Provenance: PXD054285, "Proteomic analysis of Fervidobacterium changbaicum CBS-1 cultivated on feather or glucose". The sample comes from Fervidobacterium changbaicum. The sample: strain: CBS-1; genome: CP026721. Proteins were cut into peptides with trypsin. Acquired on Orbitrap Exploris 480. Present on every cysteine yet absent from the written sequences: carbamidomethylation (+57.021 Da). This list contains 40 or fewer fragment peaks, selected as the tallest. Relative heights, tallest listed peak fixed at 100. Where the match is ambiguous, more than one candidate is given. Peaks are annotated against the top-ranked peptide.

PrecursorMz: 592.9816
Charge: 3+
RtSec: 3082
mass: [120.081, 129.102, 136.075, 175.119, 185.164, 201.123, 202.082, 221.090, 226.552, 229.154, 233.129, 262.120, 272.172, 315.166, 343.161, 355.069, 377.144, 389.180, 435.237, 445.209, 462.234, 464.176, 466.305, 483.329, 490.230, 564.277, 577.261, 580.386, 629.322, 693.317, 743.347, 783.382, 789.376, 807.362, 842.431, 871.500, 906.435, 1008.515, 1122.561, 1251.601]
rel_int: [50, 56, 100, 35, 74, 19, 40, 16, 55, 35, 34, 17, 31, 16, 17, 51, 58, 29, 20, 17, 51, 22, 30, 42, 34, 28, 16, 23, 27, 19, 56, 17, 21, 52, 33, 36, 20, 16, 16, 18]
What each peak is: 136.075 is imm. Y; 175.119 is y1; 343.161 is int VNE; 389.180 is int QPY; 435.237 is y3; 445.209 is y7-NH3²⁺; 466.305 is b4-NH3; 483.329 is b4; 564.277 is y4; 580.386 is b5; 629.322 is y5-CH4SO; 693.317 is y5; 807.362 is y6; 842.431 is y7-CH4SO; 871.500 is b7; 906.435 is y7
Leading candidate: KLLQPYQVNEELM[+15.9949]R, 99%
Formula: C78H129N21O24S; Calculated monoisotopic mass: 1775.9240 Da; Taxon: Fervidobacterium changbaicum